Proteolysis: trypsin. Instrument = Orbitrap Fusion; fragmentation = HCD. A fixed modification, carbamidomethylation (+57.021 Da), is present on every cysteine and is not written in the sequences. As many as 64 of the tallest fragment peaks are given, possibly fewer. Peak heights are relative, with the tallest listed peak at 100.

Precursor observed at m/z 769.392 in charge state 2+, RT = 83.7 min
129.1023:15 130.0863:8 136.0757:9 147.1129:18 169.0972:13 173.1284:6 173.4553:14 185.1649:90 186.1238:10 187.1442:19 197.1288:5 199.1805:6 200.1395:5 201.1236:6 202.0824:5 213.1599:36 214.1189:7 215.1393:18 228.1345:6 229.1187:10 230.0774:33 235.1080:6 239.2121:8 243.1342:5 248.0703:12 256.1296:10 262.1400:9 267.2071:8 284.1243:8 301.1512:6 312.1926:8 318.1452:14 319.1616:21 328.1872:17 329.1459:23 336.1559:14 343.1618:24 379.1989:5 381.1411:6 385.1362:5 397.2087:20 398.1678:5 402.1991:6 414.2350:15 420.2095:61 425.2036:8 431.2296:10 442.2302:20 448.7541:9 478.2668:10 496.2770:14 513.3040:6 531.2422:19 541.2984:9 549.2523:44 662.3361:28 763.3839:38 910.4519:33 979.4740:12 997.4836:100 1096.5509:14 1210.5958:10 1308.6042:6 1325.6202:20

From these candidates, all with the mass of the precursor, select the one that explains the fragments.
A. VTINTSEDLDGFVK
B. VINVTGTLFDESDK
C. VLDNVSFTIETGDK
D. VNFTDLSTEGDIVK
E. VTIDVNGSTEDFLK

Answer: C (VLDNVSFTIETGDK). How many b and y ions does each candidate match? 3 for A, 4 for B, 16 for C, 2 for D and 3 for E.

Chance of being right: 99%
Assignments: y1-H2O = 129.1023 | y1-NH3 = 130.0863 | y1 = 147.1129 | a2 = 185.1649 | int NV-CO = 186.1238 | int TI-CO = 187.1442 | int TI-H2O = 197.1288 | int LD-CO = 201.1236 | int DN-CO = 202.0824 | b2 = 213.1599 | int NV = 214.1189 | int TI = 215.1393 | int LD = 229.1187 | int DN = 230.0774 | int SF = 235.1080 | int IE = 243.1342 | y2 = 262.1400 | y3-H2O = 301.1512 | int SFT-H2O = 318.1452 | y3 = 319.1616 | b3 = 328.1872 | int DNV = 329.1459 | int SFT = 336.1559 | int LDN = 343.1618 | y4-H2O = 402.1991 | a4 = 414.2350 | y4 = 420.2095 | b4-NH3 = 425.2036 | b4 = 442.2302 | a5 = 513.3040 | y5-H2O = 531.2422 | b5 = 541.2984 | y5 = 549.2523 | y6 = 662.3361 | y7 = 763.3839 | y8 = 910.4519 | y9-H2O = 979.4740 | y9 = 997.4836 | y10 = 1096.5509 | y11 = 1210.5958 | y12-NH3 = 1308.6042 | y12 = 1325.6202